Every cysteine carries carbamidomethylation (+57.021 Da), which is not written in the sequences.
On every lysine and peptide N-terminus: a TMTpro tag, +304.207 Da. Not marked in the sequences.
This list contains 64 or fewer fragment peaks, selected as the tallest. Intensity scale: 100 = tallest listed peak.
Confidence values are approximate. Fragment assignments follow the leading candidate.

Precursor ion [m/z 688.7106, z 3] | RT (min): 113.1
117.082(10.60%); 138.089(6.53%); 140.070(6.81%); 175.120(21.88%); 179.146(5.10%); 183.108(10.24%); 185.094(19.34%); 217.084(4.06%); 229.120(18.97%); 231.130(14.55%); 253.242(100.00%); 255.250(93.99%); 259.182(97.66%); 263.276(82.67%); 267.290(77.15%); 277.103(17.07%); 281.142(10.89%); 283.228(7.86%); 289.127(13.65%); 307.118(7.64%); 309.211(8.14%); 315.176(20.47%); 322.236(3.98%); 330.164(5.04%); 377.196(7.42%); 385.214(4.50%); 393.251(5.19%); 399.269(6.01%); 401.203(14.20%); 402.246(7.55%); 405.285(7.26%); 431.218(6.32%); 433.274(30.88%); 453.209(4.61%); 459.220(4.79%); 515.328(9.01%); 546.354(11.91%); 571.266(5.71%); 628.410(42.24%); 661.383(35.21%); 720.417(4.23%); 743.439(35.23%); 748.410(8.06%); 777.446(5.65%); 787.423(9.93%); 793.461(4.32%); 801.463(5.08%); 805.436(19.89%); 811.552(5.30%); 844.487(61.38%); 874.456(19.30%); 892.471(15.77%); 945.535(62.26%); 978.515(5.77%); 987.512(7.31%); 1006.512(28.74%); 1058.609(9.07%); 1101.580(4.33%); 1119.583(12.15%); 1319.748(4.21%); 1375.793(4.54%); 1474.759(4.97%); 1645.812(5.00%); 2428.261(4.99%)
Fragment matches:
175.120 y1
330.164 TDL internal
385.214 y3-NH3
402.246 y3
405.285 a1
433.274 b1
515.328 y4
546.354 b2
628.410 y5
661.383 b3
720.417 a4
743.439 y6
748.410 b4
777.446 a5
787.423 b5-H2O
805.436 b5
844.487 y7
874.456 b6-H2O
892.471 b6
945.535 y8
978.515 a7
1006.512 b7
1058.609 y9
1101.580 b8-H2O
1119.583 b8
Rank 1: QIDSGSNLTTDLIVQR (confidence 0.99)
Mods: only the fixed ones | Chemical formula: C81[13C]7H151N23[15N]2O31 | Backbone bonds with an ion: 14 of 15 | Measured neutral mass: 2063.110 Da

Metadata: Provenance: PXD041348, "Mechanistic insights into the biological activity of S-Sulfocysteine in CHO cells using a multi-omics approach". Sample: Cricetulus griseus. The sample: run type: fraction series; strain: CHO-K1 GS; material: cells; extract: tryptic peptides, high pH reversed-phase fraction; fraction: fraction 2. Digest: trypsin. Instrument = timsTOF Pro.